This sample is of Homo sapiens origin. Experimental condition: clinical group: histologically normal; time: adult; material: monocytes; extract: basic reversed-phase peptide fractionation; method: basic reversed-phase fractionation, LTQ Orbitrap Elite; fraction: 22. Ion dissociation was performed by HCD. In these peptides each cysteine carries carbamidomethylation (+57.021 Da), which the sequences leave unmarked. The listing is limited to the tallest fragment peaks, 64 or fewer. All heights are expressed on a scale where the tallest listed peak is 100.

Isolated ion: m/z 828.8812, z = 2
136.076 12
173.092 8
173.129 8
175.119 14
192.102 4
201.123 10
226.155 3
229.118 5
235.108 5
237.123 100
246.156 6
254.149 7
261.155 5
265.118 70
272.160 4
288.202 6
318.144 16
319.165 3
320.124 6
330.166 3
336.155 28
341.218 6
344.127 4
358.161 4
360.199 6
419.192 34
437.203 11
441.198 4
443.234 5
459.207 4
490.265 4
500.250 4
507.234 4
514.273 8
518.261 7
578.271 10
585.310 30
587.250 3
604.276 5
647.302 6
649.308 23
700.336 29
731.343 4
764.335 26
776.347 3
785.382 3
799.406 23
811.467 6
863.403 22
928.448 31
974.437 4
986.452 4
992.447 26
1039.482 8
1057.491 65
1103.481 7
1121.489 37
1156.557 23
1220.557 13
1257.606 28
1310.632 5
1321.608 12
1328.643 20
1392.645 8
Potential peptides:
1. TYATVEEVDAAM(+15.99)NAR	99%
Mods: oxidation on M12 | Monoisotopic mass: 1655.7461 Da | Mass error: +1.1 ppm | Intensity explained: 90% | Measured neutral mass: 1655.748 Da | Order taken from the database: T1-Y2
Fragment assignments:
m/z 136.08: Imm-Y
m/z 173.09: internal AT
m/z 173.13: internal TV-CO
m/z 175.12: y1
m/z 201.12: internal TV
m/z 229.12: internal VE
m/z 235.11: internal YA
m/z 237.12: a2
m/z 246.16: y2
m/z 254.15: internal ATV-H2O
m/z 265.12: b2
m/z 272.16: internal ATV
m/z 318.14: b3-H2O
m/z 330.17: internal TVE
m/z 336.16: b3
m/z 358.16: internal VEE
m/z 360.20: y3
m/z 419.19: b4-H2O
m/z 437.20: b4
m/z 443.23: y4-CH4SO
m/z 459.21: internal TVEE
m/z 507.23: y4
m/z 514.27: y5-CH4SO
m/z 518.26: b5-H2O
m/z 578.27: y5
m/z 585.31: y6-CH4SO
m/z 647.30: b6-H2O
m/z 649.31: y6
m/z 700.34: y7-CH4SO
m/z 764.34: y7
m/z 776.35: b7-H2O
m/z 799.41: y8-CH4SO
m/z 863.40: y8
m/z 928.45: y9-CH4SO
m/z 974.44: y9-H2O
m/z 992.45: y9
m/z 1057.49: y10-CH4SO
m/z 1103.48: y10-H2O
m/z 1121.49: y10
m/z 1156.56: y11-CH4SO
m/z 1220.56: y11
m/z 1257.61: y12-CH4SO
m/z 1321.61: y12
m/z 1328.64: y13-CH4SO
m/z 1392.65: y13